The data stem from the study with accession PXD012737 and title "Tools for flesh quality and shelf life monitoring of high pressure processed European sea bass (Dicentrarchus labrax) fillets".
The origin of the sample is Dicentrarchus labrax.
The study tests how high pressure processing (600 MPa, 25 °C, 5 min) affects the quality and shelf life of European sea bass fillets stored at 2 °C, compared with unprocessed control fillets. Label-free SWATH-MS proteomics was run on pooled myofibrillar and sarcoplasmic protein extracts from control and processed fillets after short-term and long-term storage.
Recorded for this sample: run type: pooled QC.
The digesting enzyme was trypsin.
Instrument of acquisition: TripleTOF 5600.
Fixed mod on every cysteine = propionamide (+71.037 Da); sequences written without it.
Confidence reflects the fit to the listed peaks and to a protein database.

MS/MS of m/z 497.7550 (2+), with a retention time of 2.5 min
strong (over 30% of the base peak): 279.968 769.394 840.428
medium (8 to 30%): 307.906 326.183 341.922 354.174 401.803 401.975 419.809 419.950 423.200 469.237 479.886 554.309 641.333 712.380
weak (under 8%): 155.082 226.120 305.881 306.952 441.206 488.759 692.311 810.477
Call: GPAGASGPAGPR
Confidence: confident
Modifications: none
Monoisotopic mass: 993.4992 Da
Share of listed intensity explained: 49%
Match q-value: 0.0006
Fragment annotation:
554.309 → y(6)
641.333 → y(7)
712.380 → y(8)
769.394 → y(9)
840.428 → y(10)
469.237 → y(11) 2+
155.082 → b(2)
226.120 → b(3)
354.174 → b(5)
441.206 → b(6)
423.200 → b(6)-H2O
326.183 → a(5)
488.759 → precursor-H2O 2+